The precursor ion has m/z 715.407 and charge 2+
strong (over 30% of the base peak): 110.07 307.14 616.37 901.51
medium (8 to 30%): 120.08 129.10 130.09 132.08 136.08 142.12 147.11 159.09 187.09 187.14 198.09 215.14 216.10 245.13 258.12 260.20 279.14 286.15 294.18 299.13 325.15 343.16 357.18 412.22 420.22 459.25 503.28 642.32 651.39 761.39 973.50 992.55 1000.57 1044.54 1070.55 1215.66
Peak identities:
m/z 147.11: y1+ +K
m/z 260.20: y2+ +L
m/z 503.28: y4+ +NE
m/z 616.37: y5+ +L
m/z 901.51: y7+ +WV
m/z 1000.57: y8+ +V
m/z 1215.66: y10+ +NT
m/z 215.14: b2+ +LT
m/z 129.10: y1-H2O+
m/z 130.09: y1-NH3+
m/z 412.22: b4-H2O+
m/z 187.14: a2+
m/z 357.18: internal-LNE
m/z 159.09: immonium W
Proposed peptide: LTNTVWVLNELK (very high)
Formula: C66H108N16O19; Calculated mass: 1428.7977 Da; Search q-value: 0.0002; Residues whose order the peaks leave open: L1-T2, N3-T4, W6-V7, N9-E10

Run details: The origin of the sample is Apis mellifera. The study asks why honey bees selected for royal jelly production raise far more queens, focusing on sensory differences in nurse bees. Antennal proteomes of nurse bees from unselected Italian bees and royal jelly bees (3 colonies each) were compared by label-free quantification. Protein digestion was performed with trypsin. Measured on Q Exactive.